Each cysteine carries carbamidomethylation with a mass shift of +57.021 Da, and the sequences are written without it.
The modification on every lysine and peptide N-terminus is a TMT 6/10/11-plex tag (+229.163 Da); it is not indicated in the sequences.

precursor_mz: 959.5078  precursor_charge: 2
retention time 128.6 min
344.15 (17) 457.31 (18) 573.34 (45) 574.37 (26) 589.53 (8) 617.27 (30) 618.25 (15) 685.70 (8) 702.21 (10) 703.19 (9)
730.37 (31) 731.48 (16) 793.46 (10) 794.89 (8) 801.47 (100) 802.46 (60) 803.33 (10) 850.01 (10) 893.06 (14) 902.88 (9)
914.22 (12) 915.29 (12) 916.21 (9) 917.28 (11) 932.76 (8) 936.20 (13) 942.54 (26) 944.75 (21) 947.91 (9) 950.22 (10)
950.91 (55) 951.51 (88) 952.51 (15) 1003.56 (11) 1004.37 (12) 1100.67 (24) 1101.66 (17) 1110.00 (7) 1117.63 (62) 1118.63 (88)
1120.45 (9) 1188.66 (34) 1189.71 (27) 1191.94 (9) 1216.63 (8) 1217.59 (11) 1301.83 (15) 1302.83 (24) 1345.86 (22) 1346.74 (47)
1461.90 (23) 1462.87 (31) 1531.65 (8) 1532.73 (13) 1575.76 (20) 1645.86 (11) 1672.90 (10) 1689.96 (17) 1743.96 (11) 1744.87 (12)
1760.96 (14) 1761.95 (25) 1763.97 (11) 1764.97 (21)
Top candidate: NLCLANSDVEWIVR
Confidence in the match: 0.99
Mods: only the fixed ones | Elemental formula: C81[13C]4H137N22[15N]O25S | Calculated mass: 1916.9981 Da | Precursor mass error: +1.5 ppm | Intensity explained: 36% | Order not shown by the fragments: S7-V9, I12-V13
Annotation:
344.15 (17)[b1] 457.31 (18)[b2] 573.34 (45)[y4] 574.37 (26)[none] 589.53 (8)[a3] 617.27 (30)[b3] 618.25 (15)[b3 isotope] 685.70 (8)[none] 702.21 (10)[none] 703.19 (9)[none]
730.37 (31)[b4] 731.48 (16)[none] 793.46 (10)[none] 794.89 (8)[none] 801.47 (100)[y6 or b5] 802.46 (60)[none] 803.33 (10)[none] 850.01 (10)[none] 893.06 (14)[none] 902.88 (9)[none]
914.22 (12)[none] 915.29 (12)[none] 916.21 (9)[none] 917.28 (11)[none] 932.76 (8)[none] 936.20 (13)[none] 942.54 (26)[none] 944.75 (21)[none] 947.91 (9)[none] 950.22 (10)[none]
950.91 (55)[parent-H2O(2+)] 951.51 (88)[none] 952.51 (15)[none] 1003.56 (11)[y8] 1004.37 (12)[none] 1100.67 (24)[none] 1101.66 (17)[none] 1110.00 (7)[none] 1117.63 (62)[y9] 1118.63 (88)[none]
1120.45 (9)[none] 1188.66 (34)[y10] 1189.71 (27)[y10 isotope] 1191.94 (9)[none] 1216.63 (8)[b9] 1217.59 (11)[none] 1301.83 (15)[y11] 1302.83 (24)[none] 1345.86 (22)[none] 1346.74 (47)[none]
1461.90 (23)[none] 1462.87 (31)[none] 1531.65 (8)[b11] 1532.73 (13)[none] 1575.76 (20)[none] 1645.86 (11)[none] 1672.90 (10)[none] 1689.96 (17)[none] 1743.96 (11)[b13] 1744.87 (12)[b13 isotope]
1760.96 (14)[none] 1761.95 (25)[none] 1763.97 (11)[none] 1764.97 (21)[none]

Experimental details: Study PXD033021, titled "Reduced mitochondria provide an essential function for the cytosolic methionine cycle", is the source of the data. Organism: Paratrimastix pyriformis. Sample details: material: cells; tmt channels: differential centrifugation subcellular fractions (LOPIT). Proteins were cut into peptides with trypsin. Spectra were recorded on Orbitrap Fusion using CID fragmentation. Fragment masses are of low resolution, good to about 0.5 m/z.